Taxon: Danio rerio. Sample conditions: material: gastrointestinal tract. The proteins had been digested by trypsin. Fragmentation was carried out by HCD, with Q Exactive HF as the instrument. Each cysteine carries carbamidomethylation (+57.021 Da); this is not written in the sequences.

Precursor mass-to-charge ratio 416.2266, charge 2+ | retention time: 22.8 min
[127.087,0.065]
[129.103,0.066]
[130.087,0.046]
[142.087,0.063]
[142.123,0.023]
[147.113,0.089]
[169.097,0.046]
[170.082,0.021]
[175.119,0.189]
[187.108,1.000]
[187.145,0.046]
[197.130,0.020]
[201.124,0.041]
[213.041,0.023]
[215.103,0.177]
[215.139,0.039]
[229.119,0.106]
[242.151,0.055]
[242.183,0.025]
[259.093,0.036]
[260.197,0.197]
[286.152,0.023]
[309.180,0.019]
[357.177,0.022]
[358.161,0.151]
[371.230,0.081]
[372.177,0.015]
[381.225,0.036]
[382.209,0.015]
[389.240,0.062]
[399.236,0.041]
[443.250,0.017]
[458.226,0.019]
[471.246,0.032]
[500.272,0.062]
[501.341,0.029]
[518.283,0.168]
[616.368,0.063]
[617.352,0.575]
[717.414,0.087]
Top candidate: DVVEELK
ID confidence: 99%
Modified residues: none
Formula: C36H62N8O14
Calculated mass: 830.4385 Da
Precursor mass error: +0.1 ppm
Bond coverage: 5 of 6
Neutral mass: 830.439 Da
Assignments:
[127.087,0.065] "?"
[129.103,0.066] "y1-H2O"
[130.087,0.046] "y1-NH3"
[142.087,0.063] "?"
[142.123,0.023] "?"
[147.113,0.089] "y1"
[169.097,0.046] "?"
[170.082,0.021] "?"
[175.119,0.189] "?"
[187.108,1.000] "a2"
[187.145,0.046] "?"
[197.130,0.020] "?"
[201.124,0.041] "internal VE-CO"
[213.041,0.023] "?"
[215.103,0.177] "b2"
[215.139,0.039] "?"
[229.119,0.106] "internal VE"
[242.151,0.055] "?"
[242.183,0.025] "?"
[259.093,0.036] "internal EE"
[260.197,0.197] "y2"
[286.152,0.023] "?"
[309.180,0.019] "y5++"
[357.177,0.022] "?"
[358.161,0.151] "internal VEE"
[371.230,0.081] "y3-H2O"
[372.177,0.015] "internal EEL"
[381.225,0.036] "?"
[382.209,0.015] "?"
[389.240,0.062] "y3"
[399.236,0.041] "?"
[443.250,0.017] "?"
[458.226,0.019] "?"
[471.246,0.032] "internal VEEL"
[500.272,0.062] "y4-H2O"
[501.341,0.029] "?"
[518.283,0.168] "y4"
[616.368,0.063] "?"
[617.352,0.575] "y5"
[717.414,0.087] "?"